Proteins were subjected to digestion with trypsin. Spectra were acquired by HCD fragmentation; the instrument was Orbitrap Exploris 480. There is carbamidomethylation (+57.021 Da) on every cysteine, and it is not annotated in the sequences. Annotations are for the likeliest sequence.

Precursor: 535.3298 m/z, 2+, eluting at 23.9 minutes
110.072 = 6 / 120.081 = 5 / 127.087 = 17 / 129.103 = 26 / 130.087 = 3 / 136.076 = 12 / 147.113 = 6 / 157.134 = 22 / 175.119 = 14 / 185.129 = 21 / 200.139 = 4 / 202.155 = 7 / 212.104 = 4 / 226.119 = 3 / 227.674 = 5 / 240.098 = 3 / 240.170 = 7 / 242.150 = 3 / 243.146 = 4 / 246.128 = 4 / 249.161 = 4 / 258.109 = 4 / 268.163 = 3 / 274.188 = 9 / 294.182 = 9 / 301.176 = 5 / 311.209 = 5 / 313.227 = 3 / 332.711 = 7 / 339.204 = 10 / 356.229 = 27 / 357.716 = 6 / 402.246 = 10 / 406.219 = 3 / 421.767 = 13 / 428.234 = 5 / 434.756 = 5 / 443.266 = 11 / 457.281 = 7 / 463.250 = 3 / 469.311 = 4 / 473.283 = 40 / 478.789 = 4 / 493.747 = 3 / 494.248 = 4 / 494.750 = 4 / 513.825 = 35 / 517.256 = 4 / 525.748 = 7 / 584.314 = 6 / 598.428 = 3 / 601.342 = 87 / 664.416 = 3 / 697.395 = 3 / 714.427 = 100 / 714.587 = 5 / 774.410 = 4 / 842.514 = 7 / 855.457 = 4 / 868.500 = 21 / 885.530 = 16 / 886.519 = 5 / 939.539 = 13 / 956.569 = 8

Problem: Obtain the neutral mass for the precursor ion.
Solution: 1068.645 Da = 2 × (m/z − 1.00728).

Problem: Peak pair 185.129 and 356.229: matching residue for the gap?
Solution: Gap of 171.100 observed, consistent with residue mass 171.101 for lysine (K) with carbamylation.

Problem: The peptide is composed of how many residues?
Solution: Residue count: 9.

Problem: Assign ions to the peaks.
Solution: y1 175.119; y2 274.188; y3 402.246; y4 473.283; y5 601.342; y5(2+) 301.176; y6 714.427; y6(2+) 357.716; y7 885.530; y7(2+) 443.266; y8 956.569; y8(2+) 478.789; b2 185.129; b3 356.229; b4 469.311; y5-17 584.314; y6-17 697.395; y7-17 868.500; y7-17(2+) 434.756; y8-17 939.539; b3-17 339.204; a2 157.134; internal-LQ 242.150; internal-AK[Carbamyl] 243.146

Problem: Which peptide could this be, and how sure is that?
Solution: LAK[Carbamyl]LQAQVR 0.90

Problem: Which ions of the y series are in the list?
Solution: y1, y2, y3, y4, y5, y6, y7 and y8.

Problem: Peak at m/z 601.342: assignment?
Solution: Ion: y5. m/z: 601.342. Corresponds to the last 5 residues (QAQVR), charge 1+.

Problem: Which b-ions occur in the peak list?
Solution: b2, b3 and b4.